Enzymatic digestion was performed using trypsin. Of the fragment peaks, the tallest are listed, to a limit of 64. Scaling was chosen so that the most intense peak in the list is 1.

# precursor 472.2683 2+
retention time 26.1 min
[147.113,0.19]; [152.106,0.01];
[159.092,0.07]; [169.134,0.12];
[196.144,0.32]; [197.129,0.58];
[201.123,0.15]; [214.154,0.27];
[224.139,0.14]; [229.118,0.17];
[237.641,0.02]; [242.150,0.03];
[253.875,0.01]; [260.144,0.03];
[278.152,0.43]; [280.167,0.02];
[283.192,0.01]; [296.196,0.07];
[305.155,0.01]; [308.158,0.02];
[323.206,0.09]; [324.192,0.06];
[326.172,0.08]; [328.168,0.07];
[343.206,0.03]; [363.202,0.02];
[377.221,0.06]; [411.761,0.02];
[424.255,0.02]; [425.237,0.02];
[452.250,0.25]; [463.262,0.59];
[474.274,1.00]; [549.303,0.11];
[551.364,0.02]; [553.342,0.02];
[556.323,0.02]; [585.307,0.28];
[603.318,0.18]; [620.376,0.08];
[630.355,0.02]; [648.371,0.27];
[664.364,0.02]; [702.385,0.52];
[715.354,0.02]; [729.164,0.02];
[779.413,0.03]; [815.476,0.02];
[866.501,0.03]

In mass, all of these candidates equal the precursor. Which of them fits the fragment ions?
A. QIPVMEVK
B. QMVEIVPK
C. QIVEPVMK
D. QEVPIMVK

The peptide is QIVEPVMK (C).

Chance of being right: 0.99
Interpreted peaks: 147.113 y1, 169.134 internal-PV-CO, 197.129 internal-PV, 201.123 internal-VE-CO, 214.154 a2, 224.139 b2-H2O, 229.118 internal-VE, 237.641 y4^2, 242.150 b2, 260.144 y2-H2O, 278.152 y2, 308.158 internal-VEP-H2O, 323.206 b3-H2O, 324.192 b3-NH3, 326.172 internal-VEP, 328.168 internal-PVM, 377.221 y3, 425.237 internal-VEPV, 452.250 b4-H2O, 463.262 prec-H2O^2, 474.274 y4, 549.303 b5-H2O, 585.307 y5-H2O, 603.318 y5, 648.371 b6-H2O, 702.385 y6, 779.413 b7-H2O, 815.476 y7